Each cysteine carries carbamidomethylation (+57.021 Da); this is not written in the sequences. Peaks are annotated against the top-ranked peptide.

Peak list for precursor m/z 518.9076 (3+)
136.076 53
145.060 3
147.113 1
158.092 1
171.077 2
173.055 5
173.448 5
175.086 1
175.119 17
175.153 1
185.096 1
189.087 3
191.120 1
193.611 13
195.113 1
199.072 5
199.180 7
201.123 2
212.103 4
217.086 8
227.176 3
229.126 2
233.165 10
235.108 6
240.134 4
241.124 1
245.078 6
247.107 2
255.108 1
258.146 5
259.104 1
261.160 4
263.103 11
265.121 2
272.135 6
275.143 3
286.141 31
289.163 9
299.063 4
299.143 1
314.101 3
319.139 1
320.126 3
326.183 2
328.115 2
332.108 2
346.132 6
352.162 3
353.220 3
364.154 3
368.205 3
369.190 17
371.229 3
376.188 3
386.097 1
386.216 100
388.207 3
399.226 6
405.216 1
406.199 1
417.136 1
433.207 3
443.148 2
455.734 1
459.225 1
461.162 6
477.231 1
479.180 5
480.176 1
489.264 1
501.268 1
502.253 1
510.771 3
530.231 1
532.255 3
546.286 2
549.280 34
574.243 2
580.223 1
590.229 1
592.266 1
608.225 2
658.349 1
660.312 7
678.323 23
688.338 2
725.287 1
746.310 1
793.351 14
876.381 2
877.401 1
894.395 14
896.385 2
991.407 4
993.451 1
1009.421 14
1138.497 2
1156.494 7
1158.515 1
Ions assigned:
m/z 175.119: y1 +R
m/z 289.163: y2 +N
m/z 386.216: y3 +P
m/z 193.611: y3++
m/z 549.280: y4 +Y
m/z 275.143: y4++
m/z 678.323: y5 +E
m/z 793.351: y6 +D
m/z 894.395: y7 +T
m/z 1009.421: y8 +D
m/z 1156.494: y9 +F
m/z 173.055: b2 +GD
m/z 286.141: b3 +I
m/z 399.226: b4 +I
m/z 546.286: b5 +F
m/z 877.401: b8 +DTD
m/z 158.092: y1-NH3
m/z 272.135: y2-NH3
m/z 368.205: y3-H2O
m/z 369.190: y3-NH3
m/z 185.096: y3-NH3++
m/z 532.255: y4-NH3
m/z 660.312: y5-H2O
m/z 876.381: y7-H2O
m/z 991.407: y8-H2O
m/z 1138.497: y9-H2O
m/z 145.060: a2
m/z 258.146: a3
m/z 371.229: a4
m/z 199.180: int. II-CO
m/z 212.103: int. PN
m/z 227.176: int. II
m/z 233.165: int. IF-CO
m/z 235.108: int. FD-CO
m/z 245.078: int. DE
m/z 261.160: int. IF
m/z 263.103: int. FD
m/z 314.101: int. DTD-H2O
m/z 332.108: int. DTD
m/z 364.154: int. FDT
m/z 376.188: int. IFD
m/z 479.180: int. FDTD
m/z 136.076: immonium Y
Candidate: GDIIFDTDEYPNR
Probability: 99%
PTMs: none | Formula: C68H99N17O25 | Calculated monoisotopic mass: 1553.6998 Da | Mass error: +0.8 ppm | Share of listed intensity explained: 80% | Backbone bonds with an ion: 11 of 12 | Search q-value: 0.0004 | From protein: Acetyl-CoA C-acetyltransferase (atoB, D5RE94) | Position in protein: 210-222

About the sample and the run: Organism of origin: Fusobacterium nucleatum subsp. nucleatum ATCC 23726. Sample details: strain: ATCC 23726. The sample was digested using trypsin. The measurements used Orbitrap Fusion as the mass spectrometer and HCD for fragmentation.